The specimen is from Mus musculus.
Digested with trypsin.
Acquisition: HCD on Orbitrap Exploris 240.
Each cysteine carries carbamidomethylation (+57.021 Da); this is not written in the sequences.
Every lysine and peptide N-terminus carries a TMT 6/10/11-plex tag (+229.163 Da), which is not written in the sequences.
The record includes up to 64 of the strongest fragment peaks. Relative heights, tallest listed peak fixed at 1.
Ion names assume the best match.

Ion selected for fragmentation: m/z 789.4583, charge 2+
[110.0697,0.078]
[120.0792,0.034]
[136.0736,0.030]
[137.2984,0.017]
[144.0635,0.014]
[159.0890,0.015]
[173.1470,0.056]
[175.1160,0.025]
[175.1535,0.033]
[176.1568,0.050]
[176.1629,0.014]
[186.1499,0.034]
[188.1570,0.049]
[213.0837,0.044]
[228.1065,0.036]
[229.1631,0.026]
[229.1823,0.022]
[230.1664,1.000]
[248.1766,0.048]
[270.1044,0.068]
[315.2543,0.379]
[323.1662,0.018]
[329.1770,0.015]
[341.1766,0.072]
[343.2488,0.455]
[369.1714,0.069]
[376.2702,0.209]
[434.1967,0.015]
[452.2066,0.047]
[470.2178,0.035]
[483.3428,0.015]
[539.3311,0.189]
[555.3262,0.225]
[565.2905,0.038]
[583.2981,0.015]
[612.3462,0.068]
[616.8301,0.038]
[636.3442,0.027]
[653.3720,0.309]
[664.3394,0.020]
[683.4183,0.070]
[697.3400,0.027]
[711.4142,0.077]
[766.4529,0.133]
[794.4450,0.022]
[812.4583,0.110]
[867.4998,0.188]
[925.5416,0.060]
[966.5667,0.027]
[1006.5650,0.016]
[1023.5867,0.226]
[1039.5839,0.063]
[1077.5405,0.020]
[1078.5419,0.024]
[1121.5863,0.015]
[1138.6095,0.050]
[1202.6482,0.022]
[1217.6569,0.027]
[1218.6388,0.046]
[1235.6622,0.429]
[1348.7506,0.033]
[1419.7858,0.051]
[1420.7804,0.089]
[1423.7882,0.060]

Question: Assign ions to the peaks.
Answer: 136.0736 = immonium Y, 213.0837 = int. PD, 230.1664 = tag ion, 270.1044 = int. PDG, 315.2543 = a1, 329.1770 = int. TIN, 343.2488 = b1, 369.1714 = int. PDGV, 376.2702 = y1, 470.2178 = int. PDGVT, 539.3311 = y2, 555.3262 = b3, 583.2981 = int. PDGVTI, 612.3462 = b4, 636.3442 = y3-NH3, 653.3720 = y3, 683.4183 = a5, 711.4142 = b5, 766.4529 = y4, 794.4450 = b6-H2O, 812.4583 = b6, 867.4998 = y5, 925.5416 = b7, 966.5667 = y6, 1006.5650 = y7-NH3, 1023.5867 = y7, 1039.5839 = b8, 1121.5863 = y8-NH3, 1138.6095 = y8, 1202.6482 = b9, 1217.6569 = y9-H2O, 1218.6388 = y9-NH3, 1235.6622 = y9

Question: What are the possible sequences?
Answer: LPDGVTINYK (0.99)

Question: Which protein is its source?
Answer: Integrin beta-1 (Itgb1, P09055), residues 389 to 398.

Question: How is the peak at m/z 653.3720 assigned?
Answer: You are looking at y3 at m/z 653.3720, which corresponds to the last 3 residues (NYK), charge 1+.